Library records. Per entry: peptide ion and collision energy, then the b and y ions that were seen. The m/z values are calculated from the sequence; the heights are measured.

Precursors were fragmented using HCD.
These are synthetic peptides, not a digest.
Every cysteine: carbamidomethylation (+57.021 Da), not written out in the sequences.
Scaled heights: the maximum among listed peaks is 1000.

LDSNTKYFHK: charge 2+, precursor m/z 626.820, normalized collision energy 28
147.11 : 550 [y1] | 229.12 : 250 [b2] | 284.17 : 225 [y2] | 316.15 : 65 [b3]
430.19 : 35 [b4] | 431.24 : 131 [y3] | 469.25 : 52 [y7++] | 512.76 : 1000 [y8++]
531.24 : 123 [b5] | 553.77 : 152 [b9++] | 570.28 : 513 [y9++] | 594.30 : 268 [y4]
659.34 : 55 [b6] | 822.40 : 81 [b7] | 823.45 : 148 [y6] | 937.49 : 64 [y7]
969.47 : 123 [b8] | 1024.52 : 205 [y8] | 1106.53 : 200 [b9] | 1139.55 : 91 [y9]

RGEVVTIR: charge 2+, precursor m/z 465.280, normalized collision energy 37
175.12 : 1000 [y1] | 214.13 : 15 [b2] | 288.20 : 71 [y2] | 321.68 : 63 [b6++]
343.17 : 174 [b3] | 389.25 : 75 [y3] | 442.24 : 277 [b4] | 488.32 : 103 [y4]
541.31 : 332 [b5] | 587.39 : 229 [y5] | 642.36 : 521 [b6] | 716.43 : 129 [y6]
755.44 : 132 [b7] | 773.45 : 436 [y7]

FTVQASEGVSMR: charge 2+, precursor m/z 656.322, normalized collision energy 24
175.12 : 85 [y1] | 249.12 : 352 [b2] | 306.16 : 36 [y2] | 348.19 : 45 [b3]
393.19 : 224 [y3] | 476.25 : 203 [b4] | 482.73 : 167 [y9++] | 492.26 : 38 [y4]
532.26 : 369 [y10++] | 547.29 : 131 [b5] | 549.28 : 223 [y5] | 582.79 : 40 [y11++]
634.32 : 65 [b6] | 678.32 : 184 [y6] | 765.36 : 799 [y7] | 820.38 : 22 [b8]
836.39 : 1000 [y8] | 919.45 : 39 [b9] | 964.45 : 800 [y9] | 1063.52 : 346 [y10]
1164.57 : 51 [y11]